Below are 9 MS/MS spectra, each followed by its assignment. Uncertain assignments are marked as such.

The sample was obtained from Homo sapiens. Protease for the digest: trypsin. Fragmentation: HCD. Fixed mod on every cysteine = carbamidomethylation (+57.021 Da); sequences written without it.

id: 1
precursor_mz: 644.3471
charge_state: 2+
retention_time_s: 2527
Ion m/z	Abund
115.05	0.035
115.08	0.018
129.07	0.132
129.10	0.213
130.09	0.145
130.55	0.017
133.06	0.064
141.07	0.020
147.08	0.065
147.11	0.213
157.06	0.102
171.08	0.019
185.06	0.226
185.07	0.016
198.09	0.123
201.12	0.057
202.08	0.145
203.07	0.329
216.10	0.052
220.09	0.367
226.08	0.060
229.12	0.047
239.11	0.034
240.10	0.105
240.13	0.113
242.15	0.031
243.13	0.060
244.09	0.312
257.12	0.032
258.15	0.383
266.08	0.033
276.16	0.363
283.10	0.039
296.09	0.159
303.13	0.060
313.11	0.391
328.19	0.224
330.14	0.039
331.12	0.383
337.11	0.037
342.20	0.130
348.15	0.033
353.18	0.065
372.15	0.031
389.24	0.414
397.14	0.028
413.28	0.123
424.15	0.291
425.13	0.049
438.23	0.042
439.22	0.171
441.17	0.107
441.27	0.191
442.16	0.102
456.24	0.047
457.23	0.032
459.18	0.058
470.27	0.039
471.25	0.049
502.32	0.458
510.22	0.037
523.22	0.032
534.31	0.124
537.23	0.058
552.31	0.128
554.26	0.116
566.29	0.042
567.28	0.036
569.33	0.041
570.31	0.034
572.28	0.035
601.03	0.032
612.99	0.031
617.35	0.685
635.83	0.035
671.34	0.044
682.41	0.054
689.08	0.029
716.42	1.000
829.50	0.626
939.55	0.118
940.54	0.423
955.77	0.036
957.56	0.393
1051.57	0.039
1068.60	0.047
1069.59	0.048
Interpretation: SN[Deamidated]QQLVDIIEK - 70% or SNQ[Deamidated]QLVDIIEK - 20%
Same sequence; the site is what is uncertain.
From protein: Proteasome activator complex subunit 3 (PSME3, P61289) | Observed mass: 1286.680 Da
Peak identities under the best match: 129.10 is y1-H2O | 130.09 is y1-NH3 | 147.11 is y1 | 185.06 is b2-H2O | 201.12 is DI-CO internal | 203.07 is b2 | 216.10 is N[Deamidated]Q-CO internal | 229.12 is DI internal | 242.15 is QL internal | 243.13 is IE internal | 244.09 is N[Deamidated]Q internal | 257.12 is QQ internal | 258.15 is y2-H2O | 276.16 is y2 | 303.13 is a3 | 313.11 is b3-H2O | 328.19 is LVD internal | 331.12 is b3 | 342.20 is DII internal | 372.15 is N[Deamidated]QQ internal | 389.24 is y3 | 441.17 is b4-H2O | 441.27 is LVDI internal | 442.16 is b4-NH3 | 456.24 is QLVD internal | 459.18 is b4 | 471.25 is DIIE internal | 502.32 is y4 | 534.31 is y9-H2O^2 | 554.26 is b5-H2O | 617.35 is y5 | 635.83 is prec-NH3^2 | 671.34 is b6 | 716.42 is y6 | 829.50 is y7 | 939.55 is y8-H2O | 940.54 is y8-NH3 | 957.56 is y8

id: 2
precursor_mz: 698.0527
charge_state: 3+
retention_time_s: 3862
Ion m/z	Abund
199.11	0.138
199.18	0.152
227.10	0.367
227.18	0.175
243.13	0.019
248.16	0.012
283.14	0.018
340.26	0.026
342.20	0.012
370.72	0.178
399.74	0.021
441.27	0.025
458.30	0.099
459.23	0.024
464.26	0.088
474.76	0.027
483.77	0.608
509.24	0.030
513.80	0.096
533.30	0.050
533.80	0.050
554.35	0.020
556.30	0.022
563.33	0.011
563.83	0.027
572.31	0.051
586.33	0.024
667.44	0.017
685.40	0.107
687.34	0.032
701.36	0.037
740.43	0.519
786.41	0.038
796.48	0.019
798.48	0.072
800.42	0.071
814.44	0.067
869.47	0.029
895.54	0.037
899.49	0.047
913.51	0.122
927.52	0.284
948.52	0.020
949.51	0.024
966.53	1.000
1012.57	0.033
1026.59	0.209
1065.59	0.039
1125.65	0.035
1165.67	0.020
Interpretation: ILIMDVIEVVPEPGQPLTK with an M+1 precursor - 90%
Modifications: none | Formula: C96H163N21O28S | From protein: Cleavage and polyadenylation specificity factor subunit 1 (CPSF1, Q10570) | Observed mass: 2091.136 Da (M+1 peak)
Peak identities: 199.11 is PE-CO internal | 199.18 is a2 | 227.10 is PE internal | 227.18 is b2 | 243.13 is IE internal | 248.16 is y2 | 283.14 is PGQ internal | 340.26 is b3 | 342.20 is VIE internal | 370.72 is y7^2 | 441.27 is y4-NH3 | 458.30 is y4 | 459.23 is IMDV internal | 474.76 is y9-H2O^2 | 483.77 is y9^2 | 509.24 is PEPGQ internal | 533.30 is y10^2 | 533.80 is y10^2 13C | 586.33 is b5 | 685.40 is b6 | 740.43 is y7 | 798.48 is b7 | 869.47 is y8 | 927.52 is b8 | 948.52 is y9-H2O | 949.51 is y9-H2O 13C | 966.53 is y9 | 1026.59 is b9 | 1065.59 is y10 | 1125.65 is b10

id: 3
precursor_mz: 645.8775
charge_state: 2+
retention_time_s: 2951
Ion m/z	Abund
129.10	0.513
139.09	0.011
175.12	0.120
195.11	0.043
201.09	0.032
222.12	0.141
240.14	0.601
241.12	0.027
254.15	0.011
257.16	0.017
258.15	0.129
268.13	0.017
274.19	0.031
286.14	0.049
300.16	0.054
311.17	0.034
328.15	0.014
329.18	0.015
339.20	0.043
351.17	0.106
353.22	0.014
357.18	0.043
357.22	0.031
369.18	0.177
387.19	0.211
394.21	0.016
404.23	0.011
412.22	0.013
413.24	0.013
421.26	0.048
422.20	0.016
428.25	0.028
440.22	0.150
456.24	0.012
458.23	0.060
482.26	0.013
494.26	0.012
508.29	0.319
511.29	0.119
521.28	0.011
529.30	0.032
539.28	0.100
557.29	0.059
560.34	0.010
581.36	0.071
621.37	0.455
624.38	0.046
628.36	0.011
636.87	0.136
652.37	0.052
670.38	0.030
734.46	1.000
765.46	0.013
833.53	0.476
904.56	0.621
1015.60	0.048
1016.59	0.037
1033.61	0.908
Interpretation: EKEAVILSFVR - 99%
Modifications: none | Formula: C59H99N15O17 | From protein: DNA-binding protein SMUBP-2 (IGHMBP2, P38935) | Observed mass: 1289.740 Da
Peak identities: 175.12 is y1 | 201.09 is EA internal | 240.14 is b2-H2O | 241.12 is b2-NH3 | 257.16 is y2-NH3 | 258.15 is b2 | 274.19 is y2 | 300.16 is EAV internal | 311.17 is KEA-H2O internal | 329.18 is KEA internal | 369.18 is b3-H2O | 387.19 is b3 | 404.23 is y3-NH3 | 413.24 is EAVI internal | 421.26 is y3 | 428.25 is KEAV internal | 440.22 is b4-H2O | 458.23 is b4 | 508.29 is y4 | 529.30 is a5 | 539.28 is b5-H2O | 557.29 is b5 | 581.36 is y10^2 | 621.37 is y5 | 636.87 is prec-H2O^2 | 652.37 is b6-H2O | 670.38 is b6 | 734.46 is y6 | 765.46 is b7-H2O | 833.53 is y7 | 904.56 is y8 | 1015.60 is y9-H2O | 1016.59 is y9-NH3 | 1033.61 is y9

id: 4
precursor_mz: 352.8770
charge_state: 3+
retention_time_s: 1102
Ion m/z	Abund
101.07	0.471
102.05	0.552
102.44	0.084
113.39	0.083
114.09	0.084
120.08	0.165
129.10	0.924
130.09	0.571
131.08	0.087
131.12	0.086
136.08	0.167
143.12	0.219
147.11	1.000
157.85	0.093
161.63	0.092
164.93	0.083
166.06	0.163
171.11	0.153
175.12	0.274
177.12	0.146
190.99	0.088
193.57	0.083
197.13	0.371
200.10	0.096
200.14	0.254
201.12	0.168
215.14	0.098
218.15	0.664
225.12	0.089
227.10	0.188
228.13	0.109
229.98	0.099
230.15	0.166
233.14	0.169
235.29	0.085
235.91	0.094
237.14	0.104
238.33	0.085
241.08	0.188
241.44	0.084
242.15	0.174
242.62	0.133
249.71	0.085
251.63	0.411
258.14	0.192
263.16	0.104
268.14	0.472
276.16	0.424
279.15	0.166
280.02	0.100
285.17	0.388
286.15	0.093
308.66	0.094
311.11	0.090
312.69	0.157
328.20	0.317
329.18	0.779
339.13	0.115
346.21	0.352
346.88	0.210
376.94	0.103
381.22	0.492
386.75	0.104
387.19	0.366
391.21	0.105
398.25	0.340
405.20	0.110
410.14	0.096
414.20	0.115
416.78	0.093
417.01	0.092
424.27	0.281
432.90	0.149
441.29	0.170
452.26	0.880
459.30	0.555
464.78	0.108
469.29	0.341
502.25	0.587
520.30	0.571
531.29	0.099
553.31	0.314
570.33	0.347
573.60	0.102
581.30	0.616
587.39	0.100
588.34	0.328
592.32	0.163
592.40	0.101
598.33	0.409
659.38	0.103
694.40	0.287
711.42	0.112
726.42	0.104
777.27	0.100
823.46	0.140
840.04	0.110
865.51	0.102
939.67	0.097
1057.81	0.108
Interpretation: QRLAELQAK - 99%
Modifications: none | Formula: C45H81N15O14 | From protein: Programmed cell death protein 5 (PDCD5, O14737) | Observed mass: 1055.609 Da
Peak identities: 101.07 is a1 | 102.05 is imm. E | 129.10 is y1-H2O | 130.09 is y1-NH3 | 147.11 is y1 | 200.10 is QA internal | 200.14 is y2-H2O | 201.12 is y2-NH3 | 218.15 is y2 | 230.15 is y4^2 | 242.15 is LQ internal | 268.14 is b2-NH3 | 285.17 is b2 | 328.20 is y3-H2O | 329.18 is y3-NH3 | 346.21 is y3 | 346.88 is prec-H2O^3 | 381.22 is b3-NH3 | 398.25 is b3 | 441.29 is a4 | 452.26 is b4-NH3 | 459.30 is y4 | 464.78 is y8^2 | 469.29 is b4 | 570.33 is y5-H2O | 581.30 is b5-NH3 | 588.34 is y5 | 598.33 is b5 | 659.38 is y6 | 694.40 is b6-NH3 | 711.42 is b6

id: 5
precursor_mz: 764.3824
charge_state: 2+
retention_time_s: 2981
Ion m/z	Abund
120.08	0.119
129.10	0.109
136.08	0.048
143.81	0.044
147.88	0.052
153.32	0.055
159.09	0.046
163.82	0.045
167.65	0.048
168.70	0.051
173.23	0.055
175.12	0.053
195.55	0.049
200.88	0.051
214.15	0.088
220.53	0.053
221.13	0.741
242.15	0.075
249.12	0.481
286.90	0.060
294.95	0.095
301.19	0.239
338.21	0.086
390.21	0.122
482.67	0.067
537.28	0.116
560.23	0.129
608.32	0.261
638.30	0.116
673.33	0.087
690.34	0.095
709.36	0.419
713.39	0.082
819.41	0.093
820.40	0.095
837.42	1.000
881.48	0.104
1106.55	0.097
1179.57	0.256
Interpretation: TFVDNIQTAFNTR with an M+1 precursor - 90%
Modifications: none | Formula: C67H103N19O22 | From protein: Integrator complex subunit 1 (INTS1, Q8N201) | Observed mass: 1526.750 Da (M+1 peak)
Peak identities: 120.08 is imm. F | 175.12 is y1 | 214.15 is IQ-CO internal | 221.13 is a2 | 242.15 is IQ internal | 249.12 is b2 | 390.21 is y3 | 537.28 is y4 | 560.23 is b5-NH3 | 608.32 is y5 | 673.33 is b6-NH3 | 690.34 is b6 | 709.36 is y6 | 819.41 is y7-H2O | 820.40 is y7-NH3 | 837.42 is y7 | 1179.57 is y10

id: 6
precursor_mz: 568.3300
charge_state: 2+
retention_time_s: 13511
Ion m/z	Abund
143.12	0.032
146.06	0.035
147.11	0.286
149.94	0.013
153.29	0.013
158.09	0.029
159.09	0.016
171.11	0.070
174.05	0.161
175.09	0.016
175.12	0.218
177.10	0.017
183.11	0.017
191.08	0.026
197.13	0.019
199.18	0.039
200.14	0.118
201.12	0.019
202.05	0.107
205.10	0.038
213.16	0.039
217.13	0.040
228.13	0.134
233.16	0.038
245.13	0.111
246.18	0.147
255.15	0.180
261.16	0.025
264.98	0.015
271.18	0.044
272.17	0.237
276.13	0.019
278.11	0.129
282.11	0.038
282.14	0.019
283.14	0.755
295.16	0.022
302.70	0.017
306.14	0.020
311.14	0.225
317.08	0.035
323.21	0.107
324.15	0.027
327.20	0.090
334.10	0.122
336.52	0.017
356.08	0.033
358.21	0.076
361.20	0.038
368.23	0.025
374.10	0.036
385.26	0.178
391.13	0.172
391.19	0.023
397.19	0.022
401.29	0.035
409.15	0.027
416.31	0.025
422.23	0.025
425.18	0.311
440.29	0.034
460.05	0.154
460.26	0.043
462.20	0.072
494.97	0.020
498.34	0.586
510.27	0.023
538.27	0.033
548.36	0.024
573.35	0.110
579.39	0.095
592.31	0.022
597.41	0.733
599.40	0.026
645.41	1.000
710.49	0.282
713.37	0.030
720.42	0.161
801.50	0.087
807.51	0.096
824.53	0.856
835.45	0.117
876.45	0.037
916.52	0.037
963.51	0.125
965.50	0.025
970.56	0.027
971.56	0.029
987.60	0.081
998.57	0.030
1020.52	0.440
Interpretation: FYNLVLLPR with an M+1 precursor - 90%
Modifications: none | Formula: C56H87N13O12 | From protein: Bystin (BYSL, Q13895) | Observed mass: 1134.645 Da (M+1 peak)
Peak identities: 158.09 is y1-NH3 | 175.12 is y1 | 200.14 is NL-CO internal | 213.16 is LV internal | 228.13 is NL internal | 255.15 is y2-NH3 | 272.17 is y2 | 278.11 is YN internal | 283.14 is a2 | 311.14 is b2 | 327.20 is NLV internal | 368.23 is y3-NH3 | 385.26 is y3 | 391.19 is YNL internal | 397.19 is a3 | 425.18 is b3 | 440.29 is NLVL internal | 498.34 is y4 | 510.27 is a4 | 538.27 is b4 | 597.41 is y5 | 710.49 is y6 | 807.51 is y7-NH3 | 824.53 is y7 | 970.56 is y8-NH3 | 987.60 is y8

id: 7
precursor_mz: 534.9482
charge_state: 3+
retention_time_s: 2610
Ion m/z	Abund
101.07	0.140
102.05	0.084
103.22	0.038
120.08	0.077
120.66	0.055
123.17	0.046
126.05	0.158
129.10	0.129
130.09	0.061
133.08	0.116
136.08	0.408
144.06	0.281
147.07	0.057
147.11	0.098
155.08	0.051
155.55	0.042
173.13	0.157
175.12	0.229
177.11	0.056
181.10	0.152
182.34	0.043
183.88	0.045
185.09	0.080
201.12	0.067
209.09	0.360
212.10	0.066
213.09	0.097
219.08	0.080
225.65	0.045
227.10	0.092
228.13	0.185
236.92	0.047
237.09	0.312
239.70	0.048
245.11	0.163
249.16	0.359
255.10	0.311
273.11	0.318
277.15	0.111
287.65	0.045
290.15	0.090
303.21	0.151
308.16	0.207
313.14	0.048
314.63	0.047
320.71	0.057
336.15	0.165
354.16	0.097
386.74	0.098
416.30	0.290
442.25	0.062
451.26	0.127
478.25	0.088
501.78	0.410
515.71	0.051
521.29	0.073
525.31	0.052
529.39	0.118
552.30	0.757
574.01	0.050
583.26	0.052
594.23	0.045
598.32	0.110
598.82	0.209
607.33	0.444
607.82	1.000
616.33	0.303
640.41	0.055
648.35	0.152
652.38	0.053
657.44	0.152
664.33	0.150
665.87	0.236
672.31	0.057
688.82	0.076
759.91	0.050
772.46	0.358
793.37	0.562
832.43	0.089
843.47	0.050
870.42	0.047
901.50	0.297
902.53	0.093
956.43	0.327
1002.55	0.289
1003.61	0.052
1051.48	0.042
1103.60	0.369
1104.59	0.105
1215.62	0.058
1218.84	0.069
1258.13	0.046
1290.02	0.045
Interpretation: [Acetyl]-ETVQTTEDQILKR - 99%
Modifications: acetylation on the N-terminus | Formula: C67H115N19O26 | From protein: Vinculin (VCL, P18206) | Observed mass: 1601.823 Da
Peak identities: 101.07 is imm. Q | 102.05 is imm. E | 144.06 is a1 | 173.13 is TV-CO internal | 175.12 is y1 | 201.12 is TV internal | 228.13 is VQ internal | 245.11 is a2 | 255.10 is b2-H2O | 273.11 is b2 | 303.21 is y2 | 320.71 is y5-NH3^2 | 354.16 is b3-H2O | 386.74 is y6^2 | 416.30 is y3 | 442.25 is y7-H2O^2 | 451.26 is y7^2 | 501.78 is y8^2 | 552.30 is y9^2 | 583.26 is b5-H2O | 607.33 is y10-H2O^2 | 607.82 is y10-NH3^2 | 616.33 is y10^2 | 640.41 is y5-NH3 | 657.44 is y5 | 665.87 is y11^2 | 772.46 is y6 | 901.50 is y7 | 1002.55 is y8 | 1103.60 is y9

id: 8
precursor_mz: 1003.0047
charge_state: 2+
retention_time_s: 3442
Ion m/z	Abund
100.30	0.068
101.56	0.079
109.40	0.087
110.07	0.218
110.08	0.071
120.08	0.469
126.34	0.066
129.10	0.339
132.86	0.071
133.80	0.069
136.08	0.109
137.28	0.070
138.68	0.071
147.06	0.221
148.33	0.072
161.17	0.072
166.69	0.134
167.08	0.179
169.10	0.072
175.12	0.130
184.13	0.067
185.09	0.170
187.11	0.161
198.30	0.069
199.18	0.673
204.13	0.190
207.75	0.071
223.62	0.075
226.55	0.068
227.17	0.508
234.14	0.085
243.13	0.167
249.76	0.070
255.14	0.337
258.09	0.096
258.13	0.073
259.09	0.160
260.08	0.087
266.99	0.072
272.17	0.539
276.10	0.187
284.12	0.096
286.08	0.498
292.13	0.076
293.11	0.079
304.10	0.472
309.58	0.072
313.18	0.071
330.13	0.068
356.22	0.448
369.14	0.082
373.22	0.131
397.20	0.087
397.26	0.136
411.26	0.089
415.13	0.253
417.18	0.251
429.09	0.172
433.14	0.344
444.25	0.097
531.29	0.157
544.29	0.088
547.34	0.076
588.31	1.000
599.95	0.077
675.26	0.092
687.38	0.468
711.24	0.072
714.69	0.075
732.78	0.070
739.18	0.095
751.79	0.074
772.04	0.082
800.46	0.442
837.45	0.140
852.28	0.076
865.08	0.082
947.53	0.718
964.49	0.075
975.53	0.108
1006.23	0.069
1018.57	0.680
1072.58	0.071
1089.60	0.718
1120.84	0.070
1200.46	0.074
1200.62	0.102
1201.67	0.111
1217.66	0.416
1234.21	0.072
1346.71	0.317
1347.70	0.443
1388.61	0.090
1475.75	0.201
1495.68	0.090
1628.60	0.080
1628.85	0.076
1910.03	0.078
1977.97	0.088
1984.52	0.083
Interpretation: [Carbamyl]-LLEMEEQAAFLVGSATPR - 99%
Modifications: carbamylation on the N-terminus | Formula: C87H141N23O29S | From protein: Amine oxidase [copper-containing] 3 (AOC3, Q16853) | Observed mass: 2003.995 Da
Peak identities: 120.08 is imm. F | 129.10 is a1 | 175.12 is y1 | 243.13 is LE internal | 255.14 is y2-NH3 | 259.09 is EE internal | 272.17 is y2 | 373.22 is y3 | 444.25 is y4 | 531.29 is y5 | 588.31 is y6 | 687.38 is y7 | 800.46 is y8 | 947.53 is y9 | 1018.57 is y10 | 1072.58 is y11-NH3 | 1089.60 is y11 | 1217.66 is y12 | 1346.71 is y13 | 1347.70 is y13 13C | 1475.75 is y14

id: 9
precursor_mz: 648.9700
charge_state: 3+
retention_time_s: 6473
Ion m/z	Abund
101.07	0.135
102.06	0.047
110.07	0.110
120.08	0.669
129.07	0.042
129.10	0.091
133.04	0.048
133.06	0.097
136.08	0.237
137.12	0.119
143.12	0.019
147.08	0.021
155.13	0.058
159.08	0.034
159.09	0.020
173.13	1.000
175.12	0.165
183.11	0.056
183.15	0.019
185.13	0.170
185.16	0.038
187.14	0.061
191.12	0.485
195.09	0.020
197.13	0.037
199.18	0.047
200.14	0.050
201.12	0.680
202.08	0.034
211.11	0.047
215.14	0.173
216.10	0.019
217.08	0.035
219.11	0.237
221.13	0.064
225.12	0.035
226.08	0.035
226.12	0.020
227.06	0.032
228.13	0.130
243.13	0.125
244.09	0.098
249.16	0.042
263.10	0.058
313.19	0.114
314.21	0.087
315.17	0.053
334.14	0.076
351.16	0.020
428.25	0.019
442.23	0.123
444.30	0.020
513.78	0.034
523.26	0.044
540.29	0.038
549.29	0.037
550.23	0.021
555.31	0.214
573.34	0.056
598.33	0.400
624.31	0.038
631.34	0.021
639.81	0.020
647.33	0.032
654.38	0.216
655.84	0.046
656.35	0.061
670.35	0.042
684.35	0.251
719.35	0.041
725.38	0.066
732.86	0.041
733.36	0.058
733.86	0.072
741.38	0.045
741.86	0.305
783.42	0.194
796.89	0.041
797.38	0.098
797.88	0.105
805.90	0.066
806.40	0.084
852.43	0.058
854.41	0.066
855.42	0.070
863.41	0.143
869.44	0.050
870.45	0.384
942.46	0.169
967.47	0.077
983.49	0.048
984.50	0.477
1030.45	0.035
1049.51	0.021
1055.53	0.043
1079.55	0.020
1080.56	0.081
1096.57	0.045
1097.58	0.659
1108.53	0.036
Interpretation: AFDQDGDGHITVDELRR with an M+1 precursor - 80% or AFDQ[Deamidated]DGDGHITVDELRR - 10%
The 1 Da shift has two readings: isotope or deamidation.
From protein: Calmodulin-like protein 5 (CALML5, Q9NZT1) | Observed mass: 1943.888 Da (M+1 peak)
Peak identities under the best match: 101.07 is imm. Q | 102.06 is imm. E | 110.07 is imm. H | 120.08 is imm. F | 175.12 is y1 | 191.12 is a2 | 219.11 is b2 | 314.21 is ITV internal | 334.14 is b3 | 444.30 is y3 | 573.34 is y4 | 598.33 is y10^2 | 647.33 is y11-NH3^2 | 655.84 is y11^2 | 656.35 is y11^2 13C | 684.35 is y12^2 | 732.86 is y13-H2O^2 | 733.36 is y13-NH3^2 | 733.86 is y13-NH3^2 13C | 741.86 is y13^2 | 796.89 is y14-H2O^2 | 797.38 is y14-NH3^2 | 797.88 is y14-NH3^2 13C | 805.90 is y14^2 | 806.40 is y14^2 13C | 854.41 is y15-H2O^2 | 863.41 is y15^2